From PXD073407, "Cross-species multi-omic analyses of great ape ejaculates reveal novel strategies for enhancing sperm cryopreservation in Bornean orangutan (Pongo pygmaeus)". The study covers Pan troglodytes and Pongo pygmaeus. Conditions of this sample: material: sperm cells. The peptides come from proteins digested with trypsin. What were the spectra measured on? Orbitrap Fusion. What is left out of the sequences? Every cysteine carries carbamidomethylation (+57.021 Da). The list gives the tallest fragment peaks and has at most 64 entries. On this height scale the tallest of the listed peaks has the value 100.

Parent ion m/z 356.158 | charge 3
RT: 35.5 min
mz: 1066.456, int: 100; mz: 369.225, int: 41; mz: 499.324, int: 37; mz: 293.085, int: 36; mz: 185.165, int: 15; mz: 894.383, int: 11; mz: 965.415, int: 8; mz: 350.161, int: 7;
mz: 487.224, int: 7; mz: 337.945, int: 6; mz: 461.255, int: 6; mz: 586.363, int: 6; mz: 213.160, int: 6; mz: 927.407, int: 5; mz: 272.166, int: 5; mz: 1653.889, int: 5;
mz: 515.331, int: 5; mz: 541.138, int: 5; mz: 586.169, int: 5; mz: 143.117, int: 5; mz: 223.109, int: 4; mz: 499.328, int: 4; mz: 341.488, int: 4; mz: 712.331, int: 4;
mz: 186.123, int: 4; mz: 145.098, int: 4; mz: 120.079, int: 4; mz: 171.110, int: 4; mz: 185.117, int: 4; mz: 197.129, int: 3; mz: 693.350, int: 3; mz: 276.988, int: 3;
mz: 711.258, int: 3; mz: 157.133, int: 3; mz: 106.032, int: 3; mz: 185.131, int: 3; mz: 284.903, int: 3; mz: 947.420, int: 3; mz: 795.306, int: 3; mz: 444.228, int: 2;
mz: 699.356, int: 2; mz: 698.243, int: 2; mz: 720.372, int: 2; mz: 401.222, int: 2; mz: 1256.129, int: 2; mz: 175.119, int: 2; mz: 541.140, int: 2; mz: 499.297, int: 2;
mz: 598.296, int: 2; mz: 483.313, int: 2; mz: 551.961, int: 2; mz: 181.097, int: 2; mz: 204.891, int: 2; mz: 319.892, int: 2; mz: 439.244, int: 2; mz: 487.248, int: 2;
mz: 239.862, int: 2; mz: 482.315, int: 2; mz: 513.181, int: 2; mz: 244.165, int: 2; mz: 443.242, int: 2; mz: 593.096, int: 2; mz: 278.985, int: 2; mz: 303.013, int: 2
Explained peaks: 175.12 (y1); 369.23 (y3); 185.12 (y3 2+); 482.32 (y4); 894.38 (y7); 965.42 (y8); 698.24 (b6); 795.31 (b7); 947.42 (y8-H2O); 145.10 (a2); 244.17 (a3); 350.16 (prec-H2O 3+)
Proposed sequence: TAVCDIPPR with a calcium ion in place of two protons (+37.947 Da); the site is not settled [high, 90%]
Observed mass: 1065.452 Da